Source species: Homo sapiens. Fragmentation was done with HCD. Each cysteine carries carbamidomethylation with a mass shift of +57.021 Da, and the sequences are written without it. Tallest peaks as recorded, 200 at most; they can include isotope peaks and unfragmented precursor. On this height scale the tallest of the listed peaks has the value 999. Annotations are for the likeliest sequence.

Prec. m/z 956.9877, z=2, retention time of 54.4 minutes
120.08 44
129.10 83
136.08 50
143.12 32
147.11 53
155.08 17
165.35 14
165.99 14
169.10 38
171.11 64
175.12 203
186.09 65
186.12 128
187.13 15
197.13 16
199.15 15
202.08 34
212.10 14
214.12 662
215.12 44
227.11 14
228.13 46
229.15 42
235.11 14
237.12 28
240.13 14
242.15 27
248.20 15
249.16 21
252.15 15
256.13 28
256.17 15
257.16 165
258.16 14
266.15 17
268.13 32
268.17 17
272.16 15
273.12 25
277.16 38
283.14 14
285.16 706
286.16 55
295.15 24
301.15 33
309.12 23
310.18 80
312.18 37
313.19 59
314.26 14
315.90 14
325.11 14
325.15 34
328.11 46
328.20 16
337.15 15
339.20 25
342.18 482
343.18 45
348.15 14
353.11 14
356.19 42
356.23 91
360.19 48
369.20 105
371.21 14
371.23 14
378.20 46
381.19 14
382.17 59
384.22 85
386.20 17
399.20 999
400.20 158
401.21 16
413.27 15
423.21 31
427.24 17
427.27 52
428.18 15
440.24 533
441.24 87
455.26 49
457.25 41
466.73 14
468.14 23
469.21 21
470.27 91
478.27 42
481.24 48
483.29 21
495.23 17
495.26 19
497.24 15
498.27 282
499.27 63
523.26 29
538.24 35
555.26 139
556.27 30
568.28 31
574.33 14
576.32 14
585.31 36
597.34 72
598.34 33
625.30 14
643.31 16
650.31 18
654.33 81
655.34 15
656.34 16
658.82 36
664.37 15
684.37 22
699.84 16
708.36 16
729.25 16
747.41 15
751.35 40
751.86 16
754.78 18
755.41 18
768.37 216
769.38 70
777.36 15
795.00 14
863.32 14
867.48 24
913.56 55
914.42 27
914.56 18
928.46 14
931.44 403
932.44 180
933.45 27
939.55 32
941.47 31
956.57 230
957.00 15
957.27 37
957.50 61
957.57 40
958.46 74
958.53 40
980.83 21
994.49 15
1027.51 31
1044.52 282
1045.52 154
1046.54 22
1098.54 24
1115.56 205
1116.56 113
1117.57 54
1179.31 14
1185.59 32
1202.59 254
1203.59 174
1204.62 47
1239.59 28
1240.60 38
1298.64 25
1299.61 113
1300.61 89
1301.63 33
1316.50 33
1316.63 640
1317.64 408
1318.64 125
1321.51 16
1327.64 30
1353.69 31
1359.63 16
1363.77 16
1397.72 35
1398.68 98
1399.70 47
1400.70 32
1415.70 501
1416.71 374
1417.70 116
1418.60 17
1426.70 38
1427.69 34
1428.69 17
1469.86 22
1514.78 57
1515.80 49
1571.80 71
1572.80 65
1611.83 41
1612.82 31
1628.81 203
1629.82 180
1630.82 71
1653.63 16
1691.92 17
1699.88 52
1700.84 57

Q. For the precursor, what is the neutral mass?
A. 1911.961 Da = 2 × (m/z − 1.00728).

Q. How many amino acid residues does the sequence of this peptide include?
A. It contains 19 residues.

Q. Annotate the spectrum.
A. 399.20 b5+ | 285.16 b3+ | 214.12 b2+ | 1316.63 y12+ | 440.24 y4+ | 1415.70 y13+ | 342.18 b4+ | 1317.64 y12+ 13C | 931.44 y8+ | 1416.71 y13+ 13C | 1044.52 y9+ | 498.27 b6+ | 1202.59 y11+ | 768.37 y7+ | 1115.56 y10+ | 1628.81 y16+ | 175.12 y1+ | 1629.82 y16+ 13C | 932.44 y8+ 13C | 1203.59 y11+ 13C | 257.16 a3+ | 400.20 b5+ 13C | 1045.52 y9+ 13C | 555.26 y5+ | 186.12 a2+ | 1318.64 y12+ 13C2 | 1417.70 y13+ 13C2 | 1299.61 y12-NH3+ | 1116.56 y10+ 13C | 369.20 y3+ | 1398.68 y13-NH3+ | 470.27 a6+ | 1300.61 y12-NH3+ 13C | 441.24 y4+ 13C | 654.33 y6+ | 597.34 b7+ | 1571.80 y15+ | 1630.82 y16+ 13C2 | 769.38 y7+ 13C | 1572.80 y15+ 13C | 186.09 internal AGG | 171.11 internal VA | 499.27 b6+ 13C | 313.19 internal VVN | 1514.78 y14+ | 286.16 b3+ 13C | 1117.57 y10+ 13C2 | 136.08 Imm-Y | 228.13 internal VAG | 343.18 b4+ 13C | 215.12 b2+ 13C | 751.35 y7-NH3+ | 277.16 internal LY | 312.18 y2+ | 658.82 y12++ | 538.24 y5-NH3+ | 202.08 internal NS | 598.34 b7+ 13C | 301.15 internal VNS | 143.12 internal VA-CO | 423.21 y4-NH3+ | 556.27 y5+ 13C | 914.42 y8-NH3+ | 273.12 internal NSA | 295.15 y2-NH3+ | 249.16 internal LY-CO | 386.20 internal NSAL | 401.21 b5+ 13C2 | 699.84 y13-NH3++ | 708.36 y13++ | 272.16 internal SAL | 256.17 internal GVV | 187.13 a2+ 13C | 199.15 internal VV | 655.34 y6+ 13C | 258.16 a3+ 13C | 381.19 b5-H2O+ | 283.14 internal VNS-H2O

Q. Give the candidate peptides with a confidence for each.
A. (+43.01)-AVAGGVVNSALYNVDAGHR
Confidence in the match: very high

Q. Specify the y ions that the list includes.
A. y1, y2, y3, y4, y5, y6, y7, y8, y9, y10, y11, y12, y13, y14, y15 and y16.

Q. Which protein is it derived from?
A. Prohibitin 1 (PHB1, P35232), residues 17 to 35.